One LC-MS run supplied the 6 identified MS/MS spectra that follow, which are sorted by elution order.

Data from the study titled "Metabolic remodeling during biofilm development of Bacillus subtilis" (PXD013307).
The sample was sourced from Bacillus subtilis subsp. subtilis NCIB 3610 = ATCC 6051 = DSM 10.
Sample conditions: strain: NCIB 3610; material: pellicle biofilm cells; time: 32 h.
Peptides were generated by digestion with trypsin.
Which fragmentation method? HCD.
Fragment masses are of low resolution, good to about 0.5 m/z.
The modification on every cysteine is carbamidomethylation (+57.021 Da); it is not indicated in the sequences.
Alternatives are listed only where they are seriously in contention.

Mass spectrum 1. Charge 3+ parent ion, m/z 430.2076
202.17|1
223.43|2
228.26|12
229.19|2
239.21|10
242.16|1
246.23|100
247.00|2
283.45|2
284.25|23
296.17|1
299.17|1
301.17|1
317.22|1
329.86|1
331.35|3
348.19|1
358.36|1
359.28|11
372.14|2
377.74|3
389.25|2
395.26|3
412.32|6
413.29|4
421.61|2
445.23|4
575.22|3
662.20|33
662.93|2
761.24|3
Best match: TGHYFTHPSNK (confidence 0.90)
Matched intensity: 3% | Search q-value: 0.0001 | Order taken from the database: T1-G2, H3-H7, P8-K11
Peak identities: {"y4+": 445.23, "y9+++": 377.74}

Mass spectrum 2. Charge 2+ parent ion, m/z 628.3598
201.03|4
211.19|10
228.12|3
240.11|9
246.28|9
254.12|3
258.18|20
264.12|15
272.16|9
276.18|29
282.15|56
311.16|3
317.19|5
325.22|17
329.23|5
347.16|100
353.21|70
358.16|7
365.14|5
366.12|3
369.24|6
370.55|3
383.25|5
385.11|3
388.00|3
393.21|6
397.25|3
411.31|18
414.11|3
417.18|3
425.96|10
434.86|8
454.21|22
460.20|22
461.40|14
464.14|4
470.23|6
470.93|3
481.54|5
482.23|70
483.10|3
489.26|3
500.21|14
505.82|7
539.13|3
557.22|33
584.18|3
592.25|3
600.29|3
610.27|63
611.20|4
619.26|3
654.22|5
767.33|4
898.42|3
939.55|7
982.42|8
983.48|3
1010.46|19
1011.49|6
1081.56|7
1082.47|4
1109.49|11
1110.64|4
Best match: SNRPAQLTAAVK (confidence 0.90)
Matched intensity: 11% | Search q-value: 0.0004 | Order taken from the database: S1-R3, P4-Q6, T8-A9
Peak identities: {"y2+": 246.28, "y3+": 317.19, "y5+": 489.26, "y9+": 898.42, "b3+": 358.16, "b6+": 654.22, "b7+": 767.33, "b9+": 939.55, "b10+": 1010.46, "b11+": 1109.49, "y2-H2O+": 228.12, "a11+": 1081.56, "b10+ isotope": 1011.49, "b11+ isotope": 1110.64}

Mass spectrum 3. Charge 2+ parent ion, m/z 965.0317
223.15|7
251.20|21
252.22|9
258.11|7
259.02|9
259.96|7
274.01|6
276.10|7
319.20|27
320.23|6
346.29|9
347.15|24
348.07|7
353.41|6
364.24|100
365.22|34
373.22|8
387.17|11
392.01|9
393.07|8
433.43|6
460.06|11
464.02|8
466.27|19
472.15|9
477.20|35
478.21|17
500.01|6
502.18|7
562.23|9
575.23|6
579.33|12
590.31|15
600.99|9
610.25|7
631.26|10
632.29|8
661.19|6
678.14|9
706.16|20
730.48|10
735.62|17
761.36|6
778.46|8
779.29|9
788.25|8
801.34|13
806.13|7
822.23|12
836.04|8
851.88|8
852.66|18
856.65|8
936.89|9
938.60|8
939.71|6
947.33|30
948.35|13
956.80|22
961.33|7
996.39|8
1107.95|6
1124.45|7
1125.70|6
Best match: ILHLLSQGEHAVNGIAEK (confidence 0.99)
Matched intensity: 38% | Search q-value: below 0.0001 | Order taken from the database: S6-Q7, G8-H10, A11-V12, N13-G14, E17-K18
Peak identities: {"y2+": 276.10, "y3+": 347.15, "y4+": 460.06, "y6+": 631.26, "y8+": 801.34, "y11+": 1124.45, "y16++": 851.88, "b3+": 364.24, "b4+": 477.20, "b5+": 590.31, "y2-H2O+": 258.11, "y2-NH3+": 259.02, "b3-H2O+": 346.29, "b7-NH3+": 788.25, "a5+": 562.23, "b3+ isotope": 365.22}

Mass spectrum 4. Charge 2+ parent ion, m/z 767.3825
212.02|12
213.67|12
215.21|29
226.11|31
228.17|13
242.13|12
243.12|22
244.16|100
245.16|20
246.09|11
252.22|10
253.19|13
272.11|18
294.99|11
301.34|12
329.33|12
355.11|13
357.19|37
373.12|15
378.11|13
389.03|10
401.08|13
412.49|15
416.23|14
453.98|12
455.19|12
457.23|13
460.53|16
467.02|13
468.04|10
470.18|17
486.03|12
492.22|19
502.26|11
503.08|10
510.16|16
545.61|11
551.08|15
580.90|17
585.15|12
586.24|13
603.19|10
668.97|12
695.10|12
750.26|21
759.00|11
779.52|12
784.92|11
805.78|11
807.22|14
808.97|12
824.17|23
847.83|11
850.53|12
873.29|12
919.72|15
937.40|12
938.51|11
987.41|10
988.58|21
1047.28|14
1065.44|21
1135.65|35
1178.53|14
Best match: TINAFDDGDIVTPR (confidence 0.90)
Matched intensity: 10% | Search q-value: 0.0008 | Order taken from the database: T1-I2, A4-F5, D6-D9, I10-V11, P13-R14
Peak identities: {"y2+": 272.11, "y3+": 373.12, "y5+": 585.15, "y9+": 987.41, "b2+": 215.21, "b3+": 329.33, "y4-NH3+": 455.19}

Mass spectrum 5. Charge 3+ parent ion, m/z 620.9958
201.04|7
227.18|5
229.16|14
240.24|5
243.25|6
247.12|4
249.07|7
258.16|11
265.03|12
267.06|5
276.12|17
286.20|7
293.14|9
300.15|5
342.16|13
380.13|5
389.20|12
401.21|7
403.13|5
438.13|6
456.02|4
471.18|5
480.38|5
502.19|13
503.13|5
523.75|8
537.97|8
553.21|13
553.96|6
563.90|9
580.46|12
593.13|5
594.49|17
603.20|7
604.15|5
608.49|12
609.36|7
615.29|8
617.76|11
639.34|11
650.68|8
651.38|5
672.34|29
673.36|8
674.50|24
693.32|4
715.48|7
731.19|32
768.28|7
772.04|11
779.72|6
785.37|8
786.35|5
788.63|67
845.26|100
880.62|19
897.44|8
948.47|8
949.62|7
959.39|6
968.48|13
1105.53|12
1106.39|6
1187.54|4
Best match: TALDIIEHAEEHLIEK (confidence 0.99)
Matched intensity: 56% | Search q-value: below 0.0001 | Order taken from the database: E15-K16
Peak identities: {"y2+": 276.12, "y3+": 389.20, "y4+": 502.19, "y5+": 639.34, "y6+": 768.28, "y7+": 897.44, "y8+": 968.48, "y9+": 1105.53, "y9++": 553.21, "y10++": 617.76, "y11++": 674.50, "y12++": 731.19, "y13++": 788.63, "y14++": 845.26, "y14+++": 563.90, "y15++": 880.62, "b3+": 286.20, "b4+": 401.21, "a3+ or y2-H2O+": 258.16, "precursor-H2O+++": 615.29, "y4+ isotope": 503.13, "y9+ isotope": 1106.39}

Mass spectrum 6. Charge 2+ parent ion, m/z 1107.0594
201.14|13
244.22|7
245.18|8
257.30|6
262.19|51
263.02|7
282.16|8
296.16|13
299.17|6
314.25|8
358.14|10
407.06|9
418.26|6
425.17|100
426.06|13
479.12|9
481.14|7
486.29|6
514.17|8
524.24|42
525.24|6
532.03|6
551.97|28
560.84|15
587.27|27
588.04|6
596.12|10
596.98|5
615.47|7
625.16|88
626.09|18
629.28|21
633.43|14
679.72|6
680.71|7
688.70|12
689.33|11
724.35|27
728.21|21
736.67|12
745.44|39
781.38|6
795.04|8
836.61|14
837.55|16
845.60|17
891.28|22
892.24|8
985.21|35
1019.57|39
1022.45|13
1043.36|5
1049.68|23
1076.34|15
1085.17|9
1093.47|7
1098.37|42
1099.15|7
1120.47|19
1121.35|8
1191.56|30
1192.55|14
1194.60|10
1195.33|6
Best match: DELRDVYQTAGQLVTVYDK (confidence 0.99)
Matched intensity: 72% | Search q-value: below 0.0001 | Order taken from the database: G11-Q12, D18-K19
Peak identities: {"y2+": 262.19, "y3+": 425.17, "y4+": 524.24, "y5+": 625.16, "y6+": 724.35, "y7+": 837.55, "y9+": 1022.45, "y10+": 1093.47, "y11+": 1194.60, "y17++": 985.21, "y18++": 1049.68, "b3+": 358.14, "b4+": 514.17, "b5+": 629.28, "b6+": 728.21, "b7+": 891.28, "b8+": 1019.57, "b9+": 1120.47, "b9++": 560.84, "b10+": 1191.56, "b13++": 745.44, "b14++": 795.04, "b15++": 845.60, "y2-H2O+": 244.22, "a4+": 486.29, "b2+ or y2-NH3+": 245.18, "precursor-H2O++": 1098.37, "y3+ isotope": 426.06, "y4+ isotope": 525.24, "y5+ isotope": 626.09, "b7+ isotope": 892.24, "b9+ isotope": 1121.35, "b10+ isotope": 1192.55}